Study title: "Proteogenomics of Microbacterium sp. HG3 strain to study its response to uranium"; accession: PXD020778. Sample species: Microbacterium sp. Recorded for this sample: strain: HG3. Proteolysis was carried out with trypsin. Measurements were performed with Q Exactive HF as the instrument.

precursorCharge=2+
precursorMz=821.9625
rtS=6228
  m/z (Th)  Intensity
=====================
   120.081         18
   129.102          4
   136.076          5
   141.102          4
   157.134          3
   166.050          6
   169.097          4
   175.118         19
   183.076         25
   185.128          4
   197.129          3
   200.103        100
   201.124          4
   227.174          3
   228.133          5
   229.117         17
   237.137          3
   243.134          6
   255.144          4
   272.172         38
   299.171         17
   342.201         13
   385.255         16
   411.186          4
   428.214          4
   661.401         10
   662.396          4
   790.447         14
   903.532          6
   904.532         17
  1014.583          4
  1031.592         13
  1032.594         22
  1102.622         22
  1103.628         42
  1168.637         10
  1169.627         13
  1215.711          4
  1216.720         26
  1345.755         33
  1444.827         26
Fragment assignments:
175.118	y1 +R
272.172	y2 +P
385.255	y3 +L
661.401	y5 +YL
790.447	y6 +E
903.532	y7 +L
1031.592	y8 +Q
1102.622	y9 +A
1215.711	y10 +L
200.103	b2 +AQ
299.171	b3 +V
428.214	b4 +E
255.144	y2-NH3
183.076	b2-NH3
411.186	b4-NH3
157.134	internal-LA-CO
185.128	internal-LA
201.124	internal-VE-CO
227.174	internal-LL
228.133	internal-QV
229.117	internal-VE
243.134	internal-EL
342.201	internal-VEL
136.076	imm Y
Call: AQVELAQLEYLLPR, probability 0.99
Modified residues: none; Elemental formula: C75H123N19O22; Cleavages seen: 11 of 13